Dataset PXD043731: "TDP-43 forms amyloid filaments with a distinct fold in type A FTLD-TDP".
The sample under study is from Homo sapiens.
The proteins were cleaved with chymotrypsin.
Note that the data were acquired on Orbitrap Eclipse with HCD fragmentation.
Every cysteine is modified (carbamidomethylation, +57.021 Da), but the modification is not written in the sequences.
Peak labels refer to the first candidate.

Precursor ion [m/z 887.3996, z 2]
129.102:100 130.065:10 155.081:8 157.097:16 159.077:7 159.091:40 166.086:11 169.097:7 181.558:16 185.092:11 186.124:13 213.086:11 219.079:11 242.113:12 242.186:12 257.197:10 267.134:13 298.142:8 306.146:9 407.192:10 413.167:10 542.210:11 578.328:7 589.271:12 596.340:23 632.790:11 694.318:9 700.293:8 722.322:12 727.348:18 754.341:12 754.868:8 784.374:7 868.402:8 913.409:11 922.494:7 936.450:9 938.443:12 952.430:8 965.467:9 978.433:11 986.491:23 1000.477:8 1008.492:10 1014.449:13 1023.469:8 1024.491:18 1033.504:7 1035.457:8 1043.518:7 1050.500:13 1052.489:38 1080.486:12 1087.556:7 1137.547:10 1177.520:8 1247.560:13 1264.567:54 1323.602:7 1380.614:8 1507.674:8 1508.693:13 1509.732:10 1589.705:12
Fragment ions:
166.086 y1+
267.134 y2+
722.322 y6+
1589.705 y15+
185.092 b2+
242.113 b3+
727.348 b8+
938.443 b10+
1052.489 b11+
1264.567 b13+
632.790 b13++
1507.674 b15+
754.341 b15++
306.146 y3-H2O+
1035.457 b11-NH3+
157.097 a2+
1024.491 a11+
159.091 immonium W
Proposed peptides:
- SPGSGNARPNNPDWGTF | 99%
Modifications: none
Molecular formula: C76H108N24O26
Monoisotopic mass: 1772.7867 Da
Source protein: Fibrinogen alpha chain (FGA, P02671)
Observed mass: 1772.785 Da
Residues the ladder does not order: S1-P2, S4-R8, P9-N10, P12-D13, W14-G15